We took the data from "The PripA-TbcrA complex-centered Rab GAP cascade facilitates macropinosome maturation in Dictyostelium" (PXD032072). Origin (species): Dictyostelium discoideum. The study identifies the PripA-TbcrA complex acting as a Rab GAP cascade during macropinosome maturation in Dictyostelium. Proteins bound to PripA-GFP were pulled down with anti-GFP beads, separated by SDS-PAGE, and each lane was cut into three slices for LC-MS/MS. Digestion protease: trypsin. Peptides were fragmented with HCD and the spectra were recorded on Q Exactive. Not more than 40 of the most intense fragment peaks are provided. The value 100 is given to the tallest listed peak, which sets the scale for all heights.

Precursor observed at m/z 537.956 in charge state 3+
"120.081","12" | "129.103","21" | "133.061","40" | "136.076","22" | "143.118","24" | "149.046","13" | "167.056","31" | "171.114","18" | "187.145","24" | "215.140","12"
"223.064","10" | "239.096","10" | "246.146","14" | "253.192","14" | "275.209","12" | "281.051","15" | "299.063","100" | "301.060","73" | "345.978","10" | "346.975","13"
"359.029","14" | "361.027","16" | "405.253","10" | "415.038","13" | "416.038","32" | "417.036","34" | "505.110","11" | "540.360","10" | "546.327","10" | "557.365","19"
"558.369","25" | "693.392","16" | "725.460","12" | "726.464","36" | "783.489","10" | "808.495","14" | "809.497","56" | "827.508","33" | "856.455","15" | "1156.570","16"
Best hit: VAATINDAYFAAEKK (prob. 0.90)
Chemical formula: C73H114N18O23 | Theoretical neutral mass: 1610.8304 Da | Explained intensity: 19% | Bonds covered: 6 of 14 | Protein match: Large ribosomal subunit protein eL6 (rpl6, Q54D63) | Residues: 155-169 | Precursor neutral mass: 1610.846 Da | Residues the ladder does not order: V1-A2, A3-I5, N6-A8, A11-E13
Identified fragments: 120.081: immonium F | 129.103: y1-H2O+ | 136.076: immonium Y | 143.118: a2+ | 171.114: b2+ | 275.209: y2+ | 546.327: y5+ | 693.392: y6+ | 856.455: y7+ | 1156.570: y10+